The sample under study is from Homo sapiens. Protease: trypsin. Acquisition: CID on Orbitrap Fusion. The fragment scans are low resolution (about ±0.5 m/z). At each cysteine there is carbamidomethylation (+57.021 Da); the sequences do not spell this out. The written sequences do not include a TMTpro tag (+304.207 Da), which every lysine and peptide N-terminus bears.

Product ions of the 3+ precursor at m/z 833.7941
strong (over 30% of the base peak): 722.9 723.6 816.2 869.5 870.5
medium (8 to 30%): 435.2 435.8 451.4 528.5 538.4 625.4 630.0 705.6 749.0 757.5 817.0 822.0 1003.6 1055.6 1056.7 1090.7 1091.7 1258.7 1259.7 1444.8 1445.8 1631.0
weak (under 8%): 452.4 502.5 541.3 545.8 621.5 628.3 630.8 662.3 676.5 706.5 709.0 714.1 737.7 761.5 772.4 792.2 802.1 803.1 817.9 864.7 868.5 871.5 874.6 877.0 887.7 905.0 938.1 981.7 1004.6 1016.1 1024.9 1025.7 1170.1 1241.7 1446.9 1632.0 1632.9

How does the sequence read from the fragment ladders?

The uncharged mass of the precursor at m/z 833.7941 (3+) is 2498.360 Da.

y ladder, read from the C-terminal end, beginning with water plus a proton (19.018):
y1 451.4: +432.4 = K(+304.21)
y2 538.4: +87.0 = S
y3 625.4: +87.0 = S
y4 772.4: +147.0 = F
y5 869.5: +97.1 = P
y6 1055.6: +186.1 = W
y7 1241.7: +186.1 = W
Beyond the last y ion, up to the whole peptide (MH+): 1257.7 = an unresolved gap

b ions read from the N-terminal end; the starting point is a proton (1.007):
b 761.5: +760.5 = an unresolved gap
b 874.6: +113.1 = L/I
b 1003.6: +129.0 = E
b 1090.7: +87.1 = S
b 1258.7: +168.0 = a mass that would fit A + P
b 1444.8: +186.1 = W
b 1631.0: +186.2 = W

Result: <760.5>LES<168.0>WWPFSSK, incomplete where a mass is shown. L stands for leucine or isoleucine, which have the same mass.

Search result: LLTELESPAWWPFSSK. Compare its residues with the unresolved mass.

[TMTpro]-LLTE weighs 760.466, for the gap of 760.5.
PA weighs 168.090, for the gap of 168.0.
Its calculated mass is 2498.371 Da, and the precursor gives 2498.360.

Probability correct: 99%
Explained peaks:
y1 451.4
y2 538.4
y3 625.4
y4 772.4
y5 869.5
y5²⁺ 435.2
y6 1055.6
y6²⁺ 528.5
y7 1241.7
y9²⁺ 705.6
y10²⁺ 749.0
b4 761.5
b5 874.6
b6 1003.6
b7 1090.7
b9 1258.7
b9²⁺ 630.0
b10 1444.8
b10²⁺ 722.9
b11 1631.0
b11²⁺ 816.2
b12²⁺ 864.7
b13²⁺ 938.1
b14²⁺ 981.7
b10-H2O²⁺ 714.1
b15-H2O²⁺ 1016.1
y1 13C 452.4
y5 13C 870.5
b6 13C 1004.6
y6 13C 1056.7
b7 13C 1091.7
b9 13C 1259.7
b10 13C 1445.8
b11 13C 1632.0